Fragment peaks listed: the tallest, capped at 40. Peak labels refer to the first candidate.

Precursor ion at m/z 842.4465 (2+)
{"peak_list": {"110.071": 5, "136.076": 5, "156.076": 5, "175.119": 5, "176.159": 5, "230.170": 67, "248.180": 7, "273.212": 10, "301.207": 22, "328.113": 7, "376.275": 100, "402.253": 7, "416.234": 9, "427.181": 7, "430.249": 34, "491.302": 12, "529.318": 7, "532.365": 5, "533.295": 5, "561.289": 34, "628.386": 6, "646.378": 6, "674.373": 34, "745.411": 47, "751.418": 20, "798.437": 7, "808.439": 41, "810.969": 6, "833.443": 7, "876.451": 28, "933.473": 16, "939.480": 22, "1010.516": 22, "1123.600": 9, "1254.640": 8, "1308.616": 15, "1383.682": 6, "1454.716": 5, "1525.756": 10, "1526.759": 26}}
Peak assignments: 376.275 -> y1 +K[TMT6plex], 491.302 -> y2 +D, 751.418 -> y4 +PY, 808.439 -> y5 +G, 939.480 -> y6 +M, 1010.516 -> y7 +A, 1123.600 -> y8 +L, 1254.640 -> y9 +M, 1383.682 -> y10 +E, 301.207 -> b1 +[TMT6plex]-A, 430.249 -> b2 +E, 561.289 -> b3 +M, 674.373 -> b4 +L, 745.411 -> b5 +A, 876.451 -> b6 +M, 933.473 -> b7 +G, 1308.616 -> b10 +PYD, 273.212 -> a1, 402.253 -> a2, 533.295 -> a3, 646.378 -> a4, 833.443 -> precursor-H2O²⁺, 136.076 -> imm. Y, 230.170 -> intact tag
Plausible peptides:
  [TMT6plex]-AEMLAMGPYDK[TMT6plex] - 99%
Modifications: a TMT 6/10/11-plex tag on the N-terminus and a TMT 6/10/11-plex tag on K11
Chemical formula: C69[13C]8H124N14[15N]2O21S2
Calculated mass: 1682.8777 Da
Bonds covered: 9 of 10
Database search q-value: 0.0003
From protein: OmpA-like domain-containing protein (DQK91_12675, A0A6P1ZG84)
Location: 88-98
Taxon: Oceanidesulfovibrio marinus
Precursor neutral mass: 1682.878 Da
Termini: one end was not made by the enzyme

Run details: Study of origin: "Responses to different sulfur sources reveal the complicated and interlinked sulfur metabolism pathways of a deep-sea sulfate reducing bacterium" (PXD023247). Sample from Oceanidesulfovibrio marinus. Sample conditions: run type: fraction series; strain: CS1; material: cells. Proteolysis was carried out with trypsin. Mass spectrometer Q Exactive Plus, fragmentation HCD.